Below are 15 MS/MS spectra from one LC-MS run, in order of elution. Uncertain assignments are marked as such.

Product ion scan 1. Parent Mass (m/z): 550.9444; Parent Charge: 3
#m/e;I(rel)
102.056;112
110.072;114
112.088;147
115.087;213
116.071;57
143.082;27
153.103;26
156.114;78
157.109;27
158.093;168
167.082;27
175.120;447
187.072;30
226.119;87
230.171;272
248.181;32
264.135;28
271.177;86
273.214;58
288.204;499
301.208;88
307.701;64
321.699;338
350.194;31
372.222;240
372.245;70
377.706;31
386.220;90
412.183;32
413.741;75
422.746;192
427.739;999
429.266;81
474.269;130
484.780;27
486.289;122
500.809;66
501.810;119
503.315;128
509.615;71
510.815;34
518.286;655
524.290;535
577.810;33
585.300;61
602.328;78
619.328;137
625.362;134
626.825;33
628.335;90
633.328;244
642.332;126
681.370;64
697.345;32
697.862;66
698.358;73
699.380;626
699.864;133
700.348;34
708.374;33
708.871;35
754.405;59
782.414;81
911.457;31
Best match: [TMT6plex]-AAGGRET[Phospho]PQGELR (confident, 99%)
Peak annotations:
| m/z | ion |
|---|---|
| 427.739 | b7-H3PO4++ |
| 518.286 | precursor-H3PO4+++ |
| 699.380 | y6 |
| 288.204 | y2 |
| 175.120 | y1 |
| 321.699 | b5++ |
| 230.171 | cleaved tag |
| 633.328 | b11-H3PO4++ |
| 158.093 | y1-NH3 |
| 112.088 | Imm-R-NH3 |
| 625.362 | b5-NH3 |
| 474.269 | y4 |
| 486.289 | b4 |
| 102.056 | Imm-E |
| 386.220 | b6++ |
| 301.208 | b1 |
| 226.119 | PQ internal |
| 271.177 | y2-NH3 |
| 429.266 | b3 |
| 782.414 | y7-H3PO4 |
| 602.328 | y5 |
| 372.245 | b2 |
| 681.370 | y6-H2O |
| 585.300 | y5-NH3 |
| 754.405 | b6-NH3 |
| 273.214 | a1 |
| 626.825 | y12-H3PO4++ |
| 412.183 | PQGE internal |
| 377.706 | b6-NH3++ |
| 911.457 | y8-H3PO4 |
| 350.194 | y6++ |
| 187.072 | GE internal |
| 157.109 | y1-H2O |

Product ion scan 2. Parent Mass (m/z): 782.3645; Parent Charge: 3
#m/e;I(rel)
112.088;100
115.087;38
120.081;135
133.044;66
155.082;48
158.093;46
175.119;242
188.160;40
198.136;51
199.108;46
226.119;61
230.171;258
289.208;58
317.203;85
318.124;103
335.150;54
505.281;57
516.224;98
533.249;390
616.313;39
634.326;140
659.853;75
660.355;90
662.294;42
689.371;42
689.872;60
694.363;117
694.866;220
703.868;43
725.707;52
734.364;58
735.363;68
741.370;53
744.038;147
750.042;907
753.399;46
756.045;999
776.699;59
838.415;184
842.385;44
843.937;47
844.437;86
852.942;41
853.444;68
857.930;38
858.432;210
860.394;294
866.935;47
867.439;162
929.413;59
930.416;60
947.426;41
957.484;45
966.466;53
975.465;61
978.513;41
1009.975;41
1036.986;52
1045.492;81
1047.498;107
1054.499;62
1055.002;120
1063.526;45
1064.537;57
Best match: [TMT6plex]-SSETFGPAGVRS[Phospho]PTEPTC[Carbamidomethyl]R (confident, 99%)
Peak annotations:
| m/z | ion |
|---|---|
| 533.249 | y4 |
| 860.394 | y7 |
| 230.171 | cleaved tag |
| 175.119 | y1 |
| 838.415 | b6 |
| 634.326 | b4 |
| 120.081 | Imm-F |
| 694.363 | b12-H3PO4++ |
| 318.124 | y2-NH3 |
| 112.088 | Imm-R-NH3 |
| 516.224 | y4-NH3 |
| 660.355 | b11++ 13C |
| 317.203 | b1 |
| 659.853 | b11++ |
| 133.044 | Imm-C(cam) |
| 226.119 | GPA internal |
| 930.416 | y8-H3PO4 13C |
| 929.413 | y8-H3PO4 |
| 289.208 | a1 |
| 505.281 | a3 |
| 1064.537 | b9 13C |
| 335.150 | y2 |
| 158.093 | y1-NH3 |
| 1063.526 | b9 |
| 662.294 | y5 |
| 616.313 | b4-H2O |
| 857.930 | b15-H3PO4++ |

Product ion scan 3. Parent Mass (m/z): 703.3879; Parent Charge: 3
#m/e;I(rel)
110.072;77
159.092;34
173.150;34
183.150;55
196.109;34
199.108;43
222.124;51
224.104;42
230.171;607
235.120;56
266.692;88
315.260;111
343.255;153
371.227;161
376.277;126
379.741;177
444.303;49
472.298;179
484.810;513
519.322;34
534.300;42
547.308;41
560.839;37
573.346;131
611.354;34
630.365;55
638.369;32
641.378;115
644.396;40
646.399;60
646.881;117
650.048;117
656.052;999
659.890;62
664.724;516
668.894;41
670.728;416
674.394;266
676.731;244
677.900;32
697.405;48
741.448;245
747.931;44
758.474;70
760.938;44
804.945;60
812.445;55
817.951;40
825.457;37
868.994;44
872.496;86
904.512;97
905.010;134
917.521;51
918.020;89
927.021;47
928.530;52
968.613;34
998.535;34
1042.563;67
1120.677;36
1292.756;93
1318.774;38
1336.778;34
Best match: [TMT6plex]-LETTPTTS[Phospho]PLPERK[TMT6plex] (confident, 98%)
Peak annotations:
| m/z | ion |
|---|---|
| 230.171 | cleaved tag |
| 484.810 | y6++ |
| 670.728 | precursor-H3PO4+++ |
| 674.394 | b4 |
| 741.448 | y4-NH3 |
| 472.298 | b2 |
| 379.741 | y4++ |
| 371.227 | y4-NH3++ |
| 343.255 | b1 |
| 573.346 | b3 |
| 376.277 | y1 |
| 315.260 | a1 |
| 266.692 | y2++ |
| 872.496 | b6 |
| 758.474 | y4 |
| 1042.563 | b8-H3PO4 |
| 646.399 | a4 |
| 444.303 | a2 |
| 199.108 | TP internal |
| 668.894 | y10-H3PO4++ |
| 644.396 | y3-NH3 |
| 817.951 | b13-H3PO4++ |
| 519.322 | y7-H3PO4++ |
| 1336.778 | y10-H3PO4 |
| 968.613 | y6 |

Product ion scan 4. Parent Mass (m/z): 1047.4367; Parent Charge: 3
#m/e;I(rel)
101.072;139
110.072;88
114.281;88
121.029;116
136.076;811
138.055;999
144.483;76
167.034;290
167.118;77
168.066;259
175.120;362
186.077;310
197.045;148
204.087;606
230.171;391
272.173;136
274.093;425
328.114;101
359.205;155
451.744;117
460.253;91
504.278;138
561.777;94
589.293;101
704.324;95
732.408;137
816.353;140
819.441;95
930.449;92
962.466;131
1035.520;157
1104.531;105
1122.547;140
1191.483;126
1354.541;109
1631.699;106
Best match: [TMT6plex]-SISQSSTDSYSSAASYTDS[Phospho]SDDETSPR (tentative, 40%) / [TMT6plex]-SISQSSTDSYSSAASYTDSS[Phospho]DDETSPR (doubtful, 35%) / [TMT6plex]-SISQSSTDSYSSAASYT[Phospho]DSSDDETSPR (doubtful, 10%)
The doubt is over which residue is modified.
Peak annotations, assuming the first:
| m/z | ion |
|---|---|
| 136.076 | Imm-Y |
| 230.171 | cleaved tag |
| 175.120 | y1 |
| 1035.520 | b8 |
| 359.205 | y3 |
| 1122.547 | b9 |
| 101.072 | Imm-Q |
| 732.408 | b5 |
| 272.173 | y2 |
| 1191.483 | y11-H3PO4 |
| 1354.541 | y12-H3PO4 |
| 1104.531 | b9-H2O |
| 589.293 | y5 |
| 819.441 | b6 |
| 704.324 | y6 |
| 460.253 | y4 |

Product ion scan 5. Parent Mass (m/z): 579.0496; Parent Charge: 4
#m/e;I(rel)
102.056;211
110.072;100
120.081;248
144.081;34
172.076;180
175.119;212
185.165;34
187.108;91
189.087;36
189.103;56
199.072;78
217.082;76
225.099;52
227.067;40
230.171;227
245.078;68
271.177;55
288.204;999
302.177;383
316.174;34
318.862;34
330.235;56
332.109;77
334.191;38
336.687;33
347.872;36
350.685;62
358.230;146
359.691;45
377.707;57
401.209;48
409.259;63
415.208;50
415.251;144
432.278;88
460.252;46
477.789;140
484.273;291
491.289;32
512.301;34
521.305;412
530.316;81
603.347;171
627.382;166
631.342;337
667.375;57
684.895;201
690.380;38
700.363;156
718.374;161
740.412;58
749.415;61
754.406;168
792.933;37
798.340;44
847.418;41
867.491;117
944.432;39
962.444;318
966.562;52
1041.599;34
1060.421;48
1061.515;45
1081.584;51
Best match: [TMT6plex]-QGS[Phospho]FSEDVISHK[TMT6plex]GDLR (confident, 99%)
Peak annotations:
| m/z | ion |
|---|---|
| 288.204 | y2 |
| 521.305 | y7++ |
| 631.342 | b4-H3PO4 |
| 962.444 | b7-H3PO4 |
| 484.273 | b3-H3PO4 |
| 120.081 | Imm-F |
| 230.171 | cleaved tag |
| 175.119 | y1 |
| 102.056 | Imm-E |
| 684.895 | y10++ |
| 627.382 | y9++ |
| 718.374 | b5-H3PO4 |
| 358.230 | b1 |
| 415.251 | b2 |
| 477.789 | y6++ |
| 110.072 | Imm-H |
| 530.316 | K[TMT6plex]GD internal |
| 199.072 | SE-H2O internal |
| 332.109 | SED internal |
| 217.082 | SE internal |
| 245.078 | ED internal |
| 409.259 | y5++ |
| 749.415 | y11++ |
| 740.412 | y11-H2O++ |
| 667.375 | HK[TMT6plex]GD internal |
| 330.235 | a1 |
| 271.177 | y2-NH3 |
| 225.099 | SH internal |
| 1060.421 | b7 |
| 460.252 | y4 |
| 1061.515 | b8-H3PO4 |
| 798.340 | b5-H2O |
| 847.418 | b6-H3PO4 |
| 227.067 | ED-H2O internal |
| 792.933 | y12++ |
| 347.872 | y7+++ |
| 189.087 | SE-CO internal |
| 318.862 | y6+++ |
| 1041.599 | y7 |
| 512.301 | y7-H2O++ |

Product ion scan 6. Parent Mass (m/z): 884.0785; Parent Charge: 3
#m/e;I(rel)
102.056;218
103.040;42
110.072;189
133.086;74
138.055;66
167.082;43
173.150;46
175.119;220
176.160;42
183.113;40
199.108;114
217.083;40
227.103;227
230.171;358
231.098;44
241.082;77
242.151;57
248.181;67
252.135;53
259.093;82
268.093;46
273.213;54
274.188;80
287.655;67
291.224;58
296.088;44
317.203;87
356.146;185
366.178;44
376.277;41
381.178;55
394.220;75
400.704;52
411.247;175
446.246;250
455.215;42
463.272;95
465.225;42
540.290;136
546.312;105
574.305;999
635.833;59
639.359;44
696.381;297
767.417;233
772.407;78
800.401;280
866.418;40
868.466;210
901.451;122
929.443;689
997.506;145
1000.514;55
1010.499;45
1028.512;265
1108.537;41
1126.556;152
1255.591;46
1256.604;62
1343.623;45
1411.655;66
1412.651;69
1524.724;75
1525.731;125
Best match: [TMT6plex]-SEQPEEVLSS[Phospho]EEETAGVEHVR (tentative, 55%) / [TMT6plex]-SEQPEEVLS[Phospho]SEEETAGVEHVR (tentative, 40%)
The doubt is over which residue is modified.
Peak annotations, assuming the first:
| m/z | ion |
|---|---|
| 574.305 | b3 |
| 929.443 | b6 |
| 230.171 | cleaved tag |
| 696.381 | y6 |
| 800.401 | b5 |
| 1028.512 | b7 |
| 446.246 | b2 |
| 767.417 | y7 |
| 227.103 | PE internal |
| 175.119 | y1 |
| 102.056 | Imm-E |
| 868.466 | y8 |
| 110.072 | Imm-H |
| 356.146 | PEE internal |
| 411.247 | y3 |
| 1126.556 | y10 |
| 997.506 | y9 |
| 540.290 | y4 |
| 1525.731 | y14-H3PO4 13C |
| 901.451 | a6 |
| 199.108 | PE-CO internal |
| 546.312 | a3 |
| 317.203 | b1 |
| 259.093 | EE internal |
| 274.188 | y2 |
| 772.407 | a5 |
| 241.082 | EE-H2O internal |
| 1524.724 | y14-H3PO4 |
| 394.220 | y3-NH3 |
| 1412.651 | y13-H3PO4 13C |
| 1411.655 | y13-H3PO4 |
| 1256.604 | y11 13C |
| 1000.514 | a7 |
| 1255.591 | y11 |
| 1010.499 | b7-H2O |
| 639.359 | y5 |
| 366.178 | VEH internal |
| 231.098 | ET internal |
| 455.215 | PEEV internal |
| 1108.537 | y10-H2O |

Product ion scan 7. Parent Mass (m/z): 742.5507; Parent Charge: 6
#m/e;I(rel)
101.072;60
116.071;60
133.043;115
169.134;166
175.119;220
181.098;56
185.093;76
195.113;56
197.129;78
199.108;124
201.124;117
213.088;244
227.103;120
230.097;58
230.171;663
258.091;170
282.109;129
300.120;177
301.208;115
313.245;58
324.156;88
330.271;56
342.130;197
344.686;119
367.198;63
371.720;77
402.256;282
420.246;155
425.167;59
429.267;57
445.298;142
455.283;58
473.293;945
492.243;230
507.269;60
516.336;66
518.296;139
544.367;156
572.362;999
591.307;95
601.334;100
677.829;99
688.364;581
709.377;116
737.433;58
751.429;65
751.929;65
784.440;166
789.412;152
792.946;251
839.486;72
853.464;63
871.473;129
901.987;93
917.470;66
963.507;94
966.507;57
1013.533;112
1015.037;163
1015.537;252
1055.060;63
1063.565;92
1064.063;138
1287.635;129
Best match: [TMT6plex]-ATAVPDSLC[Carbamidomethyl]K[TMT6plex]T[Phospho]PEDISTPPEGTK[TMT6plex]PC[Carbamidomethyl]LQTPVTSER (fairly confident, 95%)
Peak annotations:
| m/z | ion |
|---|---|
| 572.362 | b4 |
| 473.293 | b3 |
| 230.171 | cleaved tag |
| 688.364 | y6 |
| 402.256 | b2 |
| 1015.537 | y16++ 13C |
| 792.946 | b11-H3PO4++ |
| 213.088 | PD internal |
| 492.243 | y4 |
| 175.119 | y1 |
| 342.130 | PED internal |
| 300.120 | PDS internal |
| 258.091 | PC[Carbamidomethyl] internal |
| 169.134 | VP-CO internal |
| 784.440 | b6 |
| 1015.037 | y16++ |
| 544.367 | a4 |
| 789.412 | y7 |
| 445.298 | a3 |
| 518.296 | C[Carbamidomethyl]K[TMT6plex] internal |
| 1064.063 | y17++ 13C |
| 1287.635 | y11 |
| 282.109 | PDS-H2O internal |
| 871.473 | b7 |
| 199.108 | TP internal |
| 227.103 | PE internal |
| 344.686 | y6++ |
| 201.124 | SL internal |
| 709.377 | y17+++ |
| 133.043 | Imm-C(cam) |
| 301.208 | b1 |
| 1013.533 | y9-NH3 |
| 591.307 | y5 |
| 963.507 | b14-H3PO4++ |
| 901.987 | y14++ |
| 1063.565 | y17++ |
| 324.156 | PPE internal |
| 197.129 | VP internal |
| 185.093 | PD-CO internal |
| 839.486 | PPEGTK[TMT6plex] internal |
| 516.336 | GTK[TMT6plex] internal |
| 917.470 | y8 |
| 751.929 | b10++ 13C |
| 751.429 | b10++ |
| 853.464 | b7-H2O |
| 507.269 | y9-NH3++ |
| 101.072 | Imm-Q |
| 230.097 | PC[Carbamidomethyl]-CO internal |
| 455.283 | b3-H2O |
| 966.507 | y15++ |
| 195.113 | PP internal |
| 181.098 | TP-H2O internal |

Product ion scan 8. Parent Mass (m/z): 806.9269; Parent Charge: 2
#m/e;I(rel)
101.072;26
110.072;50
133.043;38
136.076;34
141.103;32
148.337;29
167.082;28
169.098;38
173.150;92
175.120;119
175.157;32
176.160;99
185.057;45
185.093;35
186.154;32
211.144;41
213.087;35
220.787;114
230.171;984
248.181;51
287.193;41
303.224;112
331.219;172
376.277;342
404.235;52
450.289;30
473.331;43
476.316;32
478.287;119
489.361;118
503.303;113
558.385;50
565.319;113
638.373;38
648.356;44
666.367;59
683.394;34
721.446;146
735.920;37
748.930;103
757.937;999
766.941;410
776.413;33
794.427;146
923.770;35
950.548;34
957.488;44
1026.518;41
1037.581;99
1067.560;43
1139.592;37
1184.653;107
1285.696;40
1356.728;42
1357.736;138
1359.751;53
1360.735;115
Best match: [TMT6plex]-TFSTQYS[Phospho]LK[TMT6plex] (confident, 99%)
Peak annotations:
| m/z | ion |
|---|---|
| 757.937 | precursor-H3PO4++ |
| 230.171 | cleaved tag |
| 376.277 | y1 |
| 331.219 | b1 |
| 794.427 | b5 |
| 721.446 | y4-H3PO4 |
| 478.287 | b2 |
| 489.361 | y2 |
| 565.319 | b3 |
| 303.224 | a1 |
| 1184.653 | y8-H3PO4 |
| 1037.581 | y7-H3PO4 |
| 666.367 | b4 |
| 558.385 | y3-H3PO4 |
| 648.356 | b4-H2O |
| 957.488 | b6 |
| 1026.518 | b7-H3PO4 |
| 638.373 | a4 |
| 1139.592 | b8-H3PO4 |
| 950.548 | y6-H3PO4 |
| 136.076 | Imm-Y |
| 776.413 | b5-H2O |
| 450.289 | a2 |
| 101.072 | Imm-Q |

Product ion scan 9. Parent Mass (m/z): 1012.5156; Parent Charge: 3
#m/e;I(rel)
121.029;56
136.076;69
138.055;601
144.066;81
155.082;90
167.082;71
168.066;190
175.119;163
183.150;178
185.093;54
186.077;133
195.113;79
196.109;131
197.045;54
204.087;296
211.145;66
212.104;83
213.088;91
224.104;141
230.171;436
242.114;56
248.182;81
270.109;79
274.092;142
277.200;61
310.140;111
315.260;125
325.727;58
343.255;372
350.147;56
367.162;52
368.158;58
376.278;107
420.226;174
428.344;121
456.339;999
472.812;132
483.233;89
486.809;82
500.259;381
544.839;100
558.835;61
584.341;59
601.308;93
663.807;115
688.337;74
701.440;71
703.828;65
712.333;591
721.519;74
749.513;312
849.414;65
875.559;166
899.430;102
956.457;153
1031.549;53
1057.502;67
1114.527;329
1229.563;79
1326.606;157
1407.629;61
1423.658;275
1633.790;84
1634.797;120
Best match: [TMT6plex]-LIPPVGS[Phospho]PGSSTPLPPDGTGPNSTPNNR (confident, 98%)
Peak annotations:
| m/z | ion |
|---|---|
| 456.339 | b2 |
| 712.333 | y14++ |
| 230.171 | cleaved tag |
| 500.259 | y4 |
| 343.255 | b1 |
| 1114.527 | y11 |
| 749.513 | b5 |
| 1423.658 | y14 |
| 183.150 | IP-CO internal |
| 875.559 | b7-H3PO4 |
| 175.119 | y1 |
| 1326.606 | y13 |
| 956.457 | y9 |
| 224.104 | PGS-H2O internal |
| 315.260 | a1 |
| 428.344 | a2 |
| 1634.797 | y16 13C |
| 663.807 | y13++ |
| 310.140 | PPD internal |
| 899.430 | y8 |
| 601.308 | y5 |
| 213.088 | PD internal |
| 155.082 | PG internal |
| 483.233 | y4-NH3 |
| 1633.790 | y16 |
| 212.104 | PN internal |
| 195.113 | PP internal |
| 1229.563 | y12 |
| 270.109 | PDG internal |
| 721.519 | a5 |
| 688.337 | y6 |
| 1057.502 | y10 |
| 211.145 | IP internal |
| 242.114 | PGS internal |
| 185.093 | PD-CO internal |
| 367.162 | PPDG internal |

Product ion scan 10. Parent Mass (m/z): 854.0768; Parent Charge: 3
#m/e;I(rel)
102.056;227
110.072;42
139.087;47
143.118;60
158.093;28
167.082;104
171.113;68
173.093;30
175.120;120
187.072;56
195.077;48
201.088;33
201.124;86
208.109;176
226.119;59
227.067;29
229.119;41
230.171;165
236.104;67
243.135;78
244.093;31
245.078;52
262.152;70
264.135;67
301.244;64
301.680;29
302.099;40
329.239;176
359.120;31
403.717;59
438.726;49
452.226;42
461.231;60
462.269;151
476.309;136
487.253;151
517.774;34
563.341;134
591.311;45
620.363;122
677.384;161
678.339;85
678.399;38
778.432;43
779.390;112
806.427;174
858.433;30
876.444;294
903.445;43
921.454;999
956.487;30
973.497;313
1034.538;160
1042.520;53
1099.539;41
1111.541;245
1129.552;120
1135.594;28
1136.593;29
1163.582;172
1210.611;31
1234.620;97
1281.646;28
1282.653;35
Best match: [TMT6plex]-VFSGGEDLEAVSS[Phospho]PPTSESLSR (fairly confident, 95%)
Peak annotations:
| m/z | ion |
|---|---|
| 921.454 | b7 |
| 973.497 | y9 |
| 876.444 | y8 |
| 102.056 | Imm-E |
| 329.239 | b1 |
| 806.427 | b6 |
| 1163.582 | b9 |
| 230.171 | cleaved tag |
| 677.384 | b5 |
| 1034.538 | b8 |
| 487.253 | y9++ |
| 462.269 | y4 |
| 476.309 | b2 |
| 563.341 | b3 |
| 620.363 | b4 |
| 1129.552 | y11-H3PO4 |
| 175.120 | y1 |
| 779.390 | y7 |
| 1234.620 | b10 |
| 201.124 | SL internal |
| 678.339 | y6 |
| 243.135 | LE internal |
| 262.152 | y2 |
| 171.113 | AV internal |
| 301.244 | a1 |
| 143.118 | AV-CO internal |
| 187.072 | GE internal |
| 1042.520 | y10-H3PO4 |
| 245.078 | ED internal |
| 438.726 | y8++ |
| 591.311 | y5 |
| 903.445 | b7-H2O |
| 778.432 | a6 |
| 229.119 | DL internal |
| 302.099 | GED internal |
| 201.088 | EA internal |
| 359.120 | GGED internal |
| 244.093 | GGE internal |
| 173.093 | EA-CO internal |
| 858.433 | y8-H2O |
| 1136.593 | a9 13C |
| 227.067 | ED-H2O internal |
| 1135.594 | a9 |
| 158.093 | y1-NH3 |

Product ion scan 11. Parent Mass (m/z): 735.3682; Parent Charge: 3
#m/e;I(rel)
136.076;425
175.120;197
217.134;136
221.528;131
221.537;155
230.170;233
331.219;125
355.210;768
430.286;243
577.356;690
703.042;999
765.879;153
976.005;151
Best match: [TMT6plex]-TVFPFSYQES[Phospho]PPRSPR (leaning, 75%) / [TMT6plex]-TVFPFS[Phospho]YQESPPRSPR (doubtful, 10%)
The doubt is over which residue is modified.
Peak annotations, assuming the first:
| m/z | ion |
|---|---|
| 355.210 | y6++ |
| 577.356 | b3 |
| 136.076 | Imm-Y |
| 430.286 | b2 |
| 230.170 | cleaved tag |
| 175.120 | y1 |
| 331.219 | b1 |

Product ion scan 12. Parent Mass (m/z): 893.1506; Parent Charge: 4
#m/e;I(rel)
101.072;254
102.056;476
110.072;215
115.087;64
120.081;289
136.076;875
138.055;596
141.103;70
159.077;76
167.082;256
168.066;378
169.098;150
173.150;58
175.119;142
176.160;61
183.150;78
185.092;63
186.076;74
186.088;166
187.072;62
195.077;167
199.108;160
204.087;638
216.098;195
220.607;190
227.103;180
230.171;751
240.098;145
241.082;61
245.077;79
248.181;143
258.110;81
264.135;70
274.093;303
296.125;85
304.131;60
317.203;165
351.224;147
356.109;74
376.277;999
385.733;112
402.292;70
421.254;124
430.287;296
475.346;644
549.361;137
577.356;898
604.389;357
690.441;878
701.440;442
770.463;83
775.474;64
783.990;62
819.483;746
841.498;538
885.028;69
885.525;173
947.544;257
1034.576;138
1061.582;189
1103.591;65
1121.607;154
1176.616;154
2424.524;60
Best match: [TMT6plex]-SLFLEQSSAGQYTNS[Phospho]DEEDGYAS[Phospho]PEVK[TMT6plex] (tentative, 40%) / [TMT6plex]-SLFLEQSSAGQYT[Phospho]NSDEEDGYAS[Phospho]PEVK[TMT6plex] (doubtful, 30%) / [TMT6plex]-SLFLEQSSAGQY[Phospho]TNSDEEDGYAS[Phospho]PEVK[TMT6plex] (doubtful, 25%)
The doubt is over which residue is modified.
Peak annotations, assuming the first:
| m/z | ion |
|---|---|
| 376.277 | y1 |
| 577.356 | b3 |
| 690.441 | b4 |
| 136.076 | Imm-Y |
| 230.171 | cleaved tag |
| 819.483 | b5 |
| 475.346 | y2 |
| 841.498 | y6-H3PO4 |
| 102.056 | Imm-E |
| 701.440 | y4 |
| 604.389 | y3 |
| 430.287 | b2 |
| 120.081 | Imm-F |
| 947.544 | b6 |
| 101.072 | Imm-Q |
| 216.098 | QS internal |
| 1061.582 | y8-H3PO4 |
| 227.103 | PE internal |
| 186.088 | GQ internal |
| 317.203 | b1 |
| 199.108 | PE-CO internal |
| 1176.616 | y9-H3PO4 |
| 1121.607 | b8 |
| 351.224 | y4++ |
| 240.098 | EQ-H2O internal |
| 1034.576 | b7 |
| 549.361 | a3 |
| 421.254 | y6-H3PO4++ |
| 385.733 | y5-H3PO4++ |
| 770.463 | y5-H3PO4 |
| 258.110 | EQ internal |
| 245.077 | DE internal |
| 159.077 | SA internal |
| 402.292 | a2 |
| 1103.591 | b8-H2O |

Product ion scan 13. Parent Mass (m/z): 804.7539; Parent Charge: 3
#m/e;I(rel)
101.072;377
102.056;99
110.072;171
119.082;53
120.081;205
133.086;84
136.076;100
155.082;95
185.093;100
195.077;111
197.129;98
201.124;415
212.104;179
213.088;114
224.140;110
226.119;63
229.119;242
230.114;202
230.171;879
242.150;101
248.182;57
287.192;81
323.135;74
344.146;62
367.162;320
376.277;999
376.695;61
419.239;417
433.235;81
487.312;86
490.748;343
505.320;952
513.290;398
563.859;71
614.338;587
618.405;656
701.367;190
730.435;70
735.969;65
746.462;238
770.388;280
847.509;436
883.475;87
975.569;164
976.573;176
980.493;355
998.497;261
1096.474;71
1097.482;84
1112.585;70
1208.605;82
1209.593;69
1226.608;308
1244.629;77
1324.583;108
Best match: [TMT6plex]-GPETSS[Phospho]LDLDIQTQLEK[TMT6plex] (fairly confident, 95%)
Peak annotations:
| m/z | ion |
|---|---|
| 376.277 | y1 |
| 505.320 | y2 |
| 230.171 | cleaved tag |
| 618.405 | y3 |
| 614.338 | b4 |
| 847.509 | y5 |
| 201.124 | LD-CO internal |
| 513.290 | b3 |
| 101.072 | Imm-Q |
| 1226.608 | b10-H3PO4 |
| 770.388 | b6-H3PO4 |
| 998.497 | b8-H3PO4 |
| 229.119 | LD internal |
| 746.462 | y4 |
| 230.114 | QT internal |
| 701.367 | b5 |
| 212.104 | QT-H2O internal |
| 976.573 | y6 13C |
| 975.569 | y6 |
| 1324.583 | b10 |
| 242.150 | IQ internal |
| 102.056 | Imm-E |
| 883.475 | b7-H3PO4 |
| 487.312 | y2-H2O |
| 1097.482 | b8 13C |
| 287.192 | b1 |
| 1096.474 | b8 |
| 344.146 | DLD internal |

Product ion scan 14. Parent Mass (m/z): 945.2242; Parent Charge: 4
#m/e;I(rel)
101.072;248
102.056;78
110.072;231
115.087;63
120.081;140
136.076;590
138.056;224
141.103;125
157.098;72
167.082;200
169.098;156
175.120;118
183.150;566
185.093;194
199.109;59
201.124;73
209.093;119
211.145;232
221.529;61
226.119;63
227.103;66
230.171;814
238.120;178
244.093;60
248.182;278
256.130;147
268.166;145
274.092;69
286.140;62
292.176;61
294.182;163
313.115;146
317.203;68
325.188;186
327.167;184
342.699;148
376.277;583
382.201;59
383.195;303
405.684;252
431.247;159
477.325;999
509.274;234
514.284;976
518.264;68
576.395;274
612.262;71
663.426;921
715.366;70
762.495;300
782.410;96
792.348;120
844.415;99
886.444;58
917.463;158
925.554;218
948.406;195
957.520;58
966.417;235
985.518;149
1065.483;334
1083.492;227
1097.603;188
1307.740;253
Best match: [TMT6plex]-SNT[Phospho]PTSSVPSAAVT[Phospho]PLNESLQPLGDYVSVTK[TMT6plex] (tentative, 50%) / [TMT6plex]-SNT[Phospho]PTSSVPS[Phospho]AAVTPLNESLQPLGDYVSVTK[TMT6plex] (doubtful, 25%) / [TMT6plex]-SNT[Phospho]PTSSVPSAAVTPLNES[Phospho]LQPLGDYVSVTK[TMT6plex] (doubtful, 10%)
The doubt is over which residue is modified.
Peak annotations, assuming the first:
| m/z | ion |
|---|---|
| 477.325 | y2 |
| 514.284 | b3-H3PO4 |
| 663.426 | y4 |
| 230.171 | cleaved tag |
| 136.076 | Imm-Y |
| 376.277 | y1 |
| 183.150 | PL-CO internal |
| 1065.483 | b8-H2O |
| 383.195 | PLGD internal |
| 762.495 | y5 |
| 576.395 | y3 |
| 1307.740 | y10 |
| 101.072 | Imm-Q |
| 966.417 | b7-H2O |
| 211.145 | PL internal |
| 1083.492 | b8 |
| 925.554 | y6 |
| 167.082 | PS-H2O internal |
| 185.093 | PS internal |
| 1097.603 | y8 |
| 325.188 | PLN internal |
| 327.167 | PSAA internal |
| 238.120 | PSA-H2O internal |
| 431.247 | b2 |
| 985.518 | b8-H3PO4 |
| 256.130 | PSA internal |
| 268.166 | PLG internal |
| 792.348 | b5-H2O |
| 102.056 | Imm-E |
| 201.124 | SL internal |
| 157.098 | PS-CO internal |
| 612.262 | b3 |
| 317.203 | b1 |
| 226.119 | QP internal |
| 286.140 | PTS internal |
| 244.093 | NE internal |
| 199.109 | PT internal |
| 886.444 | b7-H3PO4 |

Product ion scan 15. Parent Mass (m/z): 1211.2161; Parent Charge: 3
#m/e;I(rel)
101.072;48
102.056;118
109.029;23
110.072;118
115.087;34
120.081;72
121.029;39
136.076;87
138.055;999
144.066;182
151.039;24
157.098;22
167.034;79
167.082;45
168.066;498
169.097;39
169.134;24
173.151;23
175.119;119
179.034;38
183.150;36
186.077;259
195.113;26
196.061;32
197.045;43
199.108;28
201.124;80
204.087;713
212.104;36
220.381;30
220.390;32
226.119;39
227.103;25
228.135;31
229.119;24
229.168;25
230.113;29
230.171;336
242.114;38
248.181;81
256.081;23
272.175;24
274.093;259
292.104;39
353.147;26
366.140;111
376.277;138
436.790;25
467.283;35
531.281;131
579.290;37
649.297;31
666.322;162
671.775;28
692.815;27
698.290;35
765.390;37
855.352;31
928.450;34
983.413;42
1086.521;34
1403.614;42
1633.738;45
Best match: [TMT6plex]-AM[Oxidation]T[Phospho]PEQEETASLLSSVTQGMESAYVSPSGYR (fairly confident, 90%)
Peak annotations:
| m/z | ion |
|---|---|
| 230.171 | cleaved tag |
| 666.322 | y6 |
| 531.281 | b3-H3PO4 |
| 175.119 | y1 |
| 102.056 | Imm-E |
| 136.076 | Imm-Y |
| 101.072 | Imm-Q |
| 983.413 | b6 |
| 1403.614 | y13 |
| 579.290 | y5 |
| 765.390 | y7 |
| 928.450 | y8 |
| 1086.521 | y10 |
| 855.352 | b5 |
| 649.297 | y6-NH3 |

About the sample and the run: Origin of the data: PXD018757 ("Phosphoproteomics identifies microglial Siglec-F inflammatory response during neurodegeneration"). The sample was obtained from Mus musculus. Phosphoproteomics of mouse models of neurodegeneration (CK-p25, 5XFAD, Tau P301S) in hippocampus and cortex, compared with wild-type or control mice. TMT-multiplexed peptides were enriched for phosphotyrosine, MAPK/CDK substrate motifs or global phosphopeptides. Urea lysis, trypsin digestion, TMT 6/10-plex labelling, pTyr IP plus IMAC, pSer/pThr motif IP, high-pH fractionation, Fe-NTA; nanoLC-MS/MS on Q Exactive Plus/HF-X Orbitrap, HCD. Sample details: method: TMT labelled, phosphopeptide enrichment, LC-MS/MS. The proteins had been digested by trypsin. Frag. method: HCD.